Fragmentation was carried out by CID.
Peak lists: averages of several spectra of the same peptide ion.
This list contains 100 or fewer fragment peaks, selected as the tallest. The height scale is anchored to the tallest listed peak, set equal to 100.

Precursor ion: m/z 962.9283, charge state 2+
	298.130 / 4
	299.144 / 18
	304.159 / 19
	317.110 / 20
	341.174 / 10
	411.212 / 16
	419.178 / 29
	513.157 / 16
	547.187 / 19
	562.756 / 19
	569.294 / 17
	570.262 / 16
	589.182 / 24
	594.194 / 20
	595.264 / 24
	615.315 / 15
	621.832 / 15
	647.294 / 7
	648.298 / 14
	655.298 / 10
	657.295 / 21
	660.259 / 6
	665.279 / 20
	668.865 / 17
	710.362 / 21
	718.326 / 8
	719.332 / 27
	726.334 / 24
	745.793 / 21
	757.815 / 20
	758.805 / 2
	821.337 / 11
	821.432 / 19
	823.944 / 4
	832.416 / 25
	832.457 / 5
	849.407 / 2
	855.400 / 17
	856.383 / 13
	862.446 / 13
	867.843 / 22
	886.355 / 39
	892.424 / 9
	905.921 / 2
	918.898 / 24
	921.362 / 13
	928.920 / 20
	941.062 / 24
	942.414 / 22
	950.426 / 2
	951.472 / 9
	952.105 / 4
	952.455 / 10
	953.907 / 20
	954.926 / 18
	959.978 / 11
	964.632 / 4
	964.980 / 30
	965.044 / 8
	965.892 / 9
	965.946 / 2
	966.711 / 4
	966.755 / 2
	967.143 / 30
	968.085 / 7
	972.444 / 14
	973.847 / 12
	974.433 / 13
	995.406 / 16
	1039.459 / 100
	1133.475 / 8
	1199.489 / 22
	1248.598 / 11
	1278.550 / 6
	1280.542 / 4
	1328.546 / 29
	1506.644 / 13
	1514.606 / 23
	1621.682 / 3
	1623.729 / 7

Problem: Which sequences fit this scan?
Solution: {"APELWEC[Carbamidomethyl]PSHADIDER": 0.99}

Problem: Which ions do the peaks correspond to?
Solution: 1039.459 y9, 886.355 b7, 419.178 y3, 1328.546 y11, 918.898 y15-17^2, 726.334 b6, 595.264 b10-18^2, 1514.606 y12, 942.414 y8, 1199.489 y10, 953.907 p-18^2, 757.815 y12^2, 304.159 y2, 855.400 y7, 411.212 b4, 1506.644 b13, 655.298 int(PELWE), 718.326 y6, 647.294 y5, 1278.550 b11, 298.130 b3, 1621.682 b14

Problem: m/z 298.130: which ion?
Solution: The identity of the m/z 298.130 peak is b3: the first 3 residues (APE), charge 1+.

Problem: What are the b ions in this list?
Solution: b3, b4, b6, b7, b11, b13 and b14.